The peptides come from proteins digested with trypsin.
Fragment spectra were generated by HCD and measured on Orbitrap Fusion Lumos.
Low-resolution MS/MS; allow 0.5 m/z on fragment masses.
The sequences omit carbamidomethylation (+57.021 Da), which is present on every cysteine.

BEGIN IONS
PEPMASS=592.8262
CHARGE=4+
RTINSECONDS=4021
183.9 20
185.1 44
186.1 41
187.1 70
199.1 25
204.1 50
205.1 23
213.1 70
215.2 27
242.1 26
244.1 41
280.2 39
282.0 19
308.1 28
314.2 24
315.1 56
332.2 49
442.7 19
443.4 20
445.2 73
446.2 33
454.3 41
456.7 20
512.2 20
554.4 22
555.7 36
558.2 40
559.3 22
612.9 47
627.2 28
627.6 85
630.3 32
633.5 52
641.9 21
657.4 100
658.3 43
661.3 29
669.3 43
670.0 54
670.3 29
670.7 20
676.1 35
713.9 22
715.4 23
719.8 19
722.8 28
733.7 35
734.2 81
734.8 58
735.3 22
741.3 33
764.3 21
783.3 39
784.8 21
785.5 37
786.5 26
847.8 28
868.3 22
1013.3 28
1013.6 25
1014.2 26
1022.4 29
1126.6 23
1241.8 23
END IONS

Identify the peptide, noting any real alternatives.
QTLENERGELANEVKVLLQGK (99%)

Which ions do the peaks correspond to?
204.1 is y2, 213.1 is b2-17, 314.2 is y3-18, 315.1 is a3, 332.2 is y3, 442.7 is y8^2, 445.2 is y4, 558.2 is y5, 657.4 is y6, 658.3 is y6 13C, 676.1 is y18^3, 713.9 is y19^3, 715.4 is b6, 785.5 is y7, 1013.6 is y9